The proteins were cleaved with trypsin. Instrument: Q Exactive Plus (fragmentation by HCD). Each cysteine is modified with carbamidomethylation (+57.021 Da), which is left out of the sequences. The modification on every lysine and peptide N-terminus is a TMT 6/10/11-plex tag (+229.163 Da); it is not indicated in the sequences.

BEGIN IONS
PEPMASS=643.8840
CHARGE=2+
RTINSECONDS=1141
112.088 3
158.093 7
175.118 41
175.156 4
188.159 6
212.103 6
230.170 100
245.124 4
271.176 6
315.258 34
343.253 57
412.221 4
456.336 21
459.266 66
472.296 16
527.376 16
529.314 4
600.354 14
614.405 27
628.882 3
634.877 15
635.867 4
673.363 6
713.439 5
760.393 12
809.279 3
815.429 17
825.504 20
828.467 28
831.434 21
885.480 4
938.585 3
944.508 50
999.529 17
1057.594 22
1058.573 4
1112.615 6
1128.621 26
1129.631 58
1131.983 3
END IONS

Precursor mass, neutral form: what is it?
Taking the proton mass 1.00728 off the m/z and then multiplying by 2 gives 1285.753 Da.

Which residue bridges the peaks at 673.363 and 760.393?
The two peaks differ by 87.030; this matches serine (S), residue mass 87.032.

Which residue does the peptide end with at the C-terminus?
The residue is arginine (R).

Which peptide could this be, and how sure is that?
LLASPNLSSR (prob. 0.99)

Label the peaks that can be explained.
230.17 -> whole tag, 343.25 -> b1, 944.51 -> y9, 175.12 -> y1, 315.26 -> a1, 614.41 -> b4, 456.34 -> b2, 831.43 -> y8, 825.50 -> b6, 527.38 -> b3, 634.88 -> parent-H2O++, 760.39 -> y7, 158.09 -> y1-NH3, 212.10 -> PN internal, 673.36 -> y6, 412.22 -> SPNL internal, 245.12 -> y2-NH3, 938.59 -> b7, 112.09 -> R-NH3 immonium
Probably mixed in: IEGALDGNIR/2 at m/z 643.87, with 459.27 -> y4, 472.30 -> b2, 529.31 -> b3, 600.35 -> b4, 713.44 -> b5, 828.47 -> b6, 885.48 -> b7, 999.53 -> b8, 1112.62 -> b9